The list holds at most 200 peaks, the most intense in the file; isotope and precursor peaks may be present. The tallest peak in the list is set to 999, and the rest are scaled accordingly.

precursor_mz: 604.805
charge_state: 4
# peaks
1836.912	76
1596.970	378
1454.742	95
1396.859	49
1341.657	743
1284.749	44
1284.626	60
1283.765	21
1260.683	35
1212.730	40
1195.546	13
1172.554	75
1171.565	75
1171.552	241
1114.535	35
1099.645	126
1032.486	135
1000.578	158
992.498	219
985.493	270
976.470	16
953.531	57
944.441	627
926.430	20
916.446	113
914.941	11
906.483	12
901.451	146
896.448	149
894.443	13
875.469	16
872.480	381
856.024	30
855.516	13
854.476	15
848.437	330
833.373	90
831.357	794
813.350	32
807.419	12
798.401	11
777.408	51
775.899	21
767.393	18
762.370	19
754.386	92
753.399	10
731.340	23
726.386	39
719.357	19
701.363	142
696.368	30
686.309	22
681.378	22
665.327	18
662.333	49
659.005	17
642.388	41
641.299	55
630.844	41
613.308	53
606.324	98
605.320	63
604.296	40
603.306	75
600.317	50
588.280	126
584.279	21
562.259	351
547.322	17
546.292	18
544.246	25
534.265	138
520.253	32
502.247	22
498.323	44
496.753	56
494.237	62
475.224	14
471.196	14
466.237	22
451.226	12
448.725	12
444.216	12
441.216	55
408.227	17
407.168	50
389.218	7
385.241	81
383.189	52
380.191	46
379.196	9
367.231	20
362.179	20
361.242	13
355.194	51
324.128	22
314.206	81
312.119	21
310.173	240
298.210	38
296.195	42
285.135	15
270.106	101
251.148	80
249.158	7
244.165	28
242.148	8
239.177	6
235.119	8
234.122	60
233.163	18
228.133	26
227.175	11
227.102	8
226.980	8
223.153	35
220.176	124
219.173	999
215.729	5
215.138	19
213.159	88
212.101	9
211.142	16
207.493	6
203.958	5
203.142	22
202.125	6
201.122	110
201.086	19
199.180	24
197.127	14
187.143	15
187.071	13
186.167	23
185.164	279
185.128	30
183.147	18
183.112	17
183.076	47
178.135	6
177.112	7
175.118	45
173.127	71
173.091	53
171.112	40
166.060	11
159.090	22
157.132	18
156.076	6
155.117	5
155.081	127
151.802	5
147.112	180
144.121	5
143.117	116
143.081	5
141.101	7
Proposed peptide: EAELHPGDLLGLGEHFLFMYK
P(correct): 99%
Lower-ranked matches: -
PTMs: none
Calculated mass: 2415.1933 Da
Intensity explained: 45%
Cleavages seen: 15 of 20
Protein: Ras-interacting protein 1 (RASIP1, Q5U651)
Organism: Homo sapiens
Neutral mass: 2415.191 Da
Peak identities: int. LG-CO = 143.117 | int. LG-CO M+1 = 144.121 | y1 = 147.112 | int. PG = 155.081 | int. LG = 171.112 | a2 = 173.091 | b2-H2O = 183.076 | int. GE = 187.071 | int. LL-CO = 199.180 | b2 = 201.086 | int. LH-CO = 223.153 | int. LL = 227.175 | int. GLG = 228.133 | int. HP = 235.119 | int. LH = 251.148 | int. PGD = 270.106 | int. HF = 285.135 | y2 = 310.173 | b3-H2O = 312.119 | int. GEH = 324.128 | int. ELH-H2O = 362.179 | int. ELH = 380.191 | int. PGDL = 383.189 | int. HPGD = 407.168 | int. FLF = 408.227 | y3 = 441.216 | int. AELH = 451.226 | int. GEHF = 471.196 | b5-H2O = 562.259 | y4 = 588.280 | y11-H2O 2+ = 662.333 | y18 3+ = 696.368 | y5 = 701.363 | y12-NH3 2+ = 719.357 | y13-NH3 2+ = 775.899 | b8-H2O = 831.357 | y6 = 848.437 | b9-H2O = 944.441 | y7 = 985.493 | y8 = 1114.535 | y9 = 1171.565 | y10 = 1284.626 | y11 = 1341.657 | y12 = 1454.742 | y16 = 1836.912

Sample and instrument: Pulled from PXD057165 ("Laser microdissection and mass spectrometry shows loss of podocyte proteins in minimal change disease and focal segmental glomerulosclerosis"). The sample under study is from Homo sapiens. Recorded for this sample: material: kidney glomeruli (laser-microdissected, FFPE biopsy); clinical group: membranous nephropathy. The protein sample was treated with trypsin for digestion. Instrument used: Q Exactive.